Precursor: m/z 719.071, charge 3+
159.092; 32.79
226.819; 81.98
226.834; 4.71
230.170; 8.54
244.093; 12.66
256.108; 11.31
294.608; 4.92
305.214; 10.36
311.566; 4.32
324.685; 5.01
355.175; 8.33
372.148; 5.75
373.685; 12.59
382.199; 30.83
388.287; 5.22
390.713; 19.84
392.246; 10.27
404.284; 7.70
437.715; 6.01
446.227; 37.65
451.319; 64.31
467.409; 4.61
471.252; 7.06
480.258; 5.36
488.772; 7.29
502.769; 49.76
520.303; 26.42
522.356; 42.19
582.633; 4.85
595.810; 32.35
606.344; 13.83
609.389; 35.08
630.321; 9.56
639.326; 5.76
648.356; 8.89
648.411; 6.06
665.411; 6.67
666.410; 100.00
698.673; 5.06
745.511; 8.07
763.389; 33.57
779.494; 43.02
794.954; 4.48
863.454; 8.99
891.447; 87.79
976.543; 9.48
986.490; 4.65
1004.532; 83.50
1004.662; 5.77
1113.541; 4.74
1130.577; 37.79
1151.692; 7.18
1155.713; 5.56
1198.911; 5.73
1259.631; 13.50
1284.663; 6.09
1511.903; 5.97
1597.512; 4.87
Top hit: [TMTpro]-SQQDQIWSVLGSAK[TMTpro]
ID confidence: high
Elemental formula: C83[13C]14H157N21[15N]4O29
Explained intensity: 55%
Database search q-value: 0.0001
Species: Bdellovibrio bacteriovorus
Observed mass: 2154.191 Da
Order not fixed by the main ion series: Q3-D4, W7-V9
Labelled peaks: y1 +K[TMTpro] (451.32), y2 +A (522.36), y3 +S (609.39), y4 +G (666.41), y5 +L (779.49), b1 +[TMTpro]-S (392.25), b2 +Q (520.30), b4 +QD (763.39), b5 +Q (891.45), b6 +I (1004.53), b8-H2O (1259.63), a5 (863.45), a6 (976.54), int QD (244.09), int QQD (372.15), imm(W) (159.09), whole tag (305.21)

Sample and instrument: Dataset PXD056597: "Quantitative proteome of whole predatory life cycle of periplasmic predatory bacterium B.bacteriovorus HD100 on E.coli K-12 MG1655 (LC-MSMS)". The sample was prepared from Bdellovibrio bacteriovorus HD100. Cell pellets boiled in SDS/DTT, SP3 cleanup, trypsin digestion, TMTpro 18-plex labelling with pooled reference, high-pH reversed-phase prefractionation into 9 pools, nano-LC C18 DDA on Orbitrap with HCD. Experimental condition: strain: HD100 and K-12 MG1655; material: cell pellet; genotype: wild type; medium: Ca/HEPES buffer. For digestion, trypsin was used. Instrument of acquisition: Orbitrap Fusion Lumos.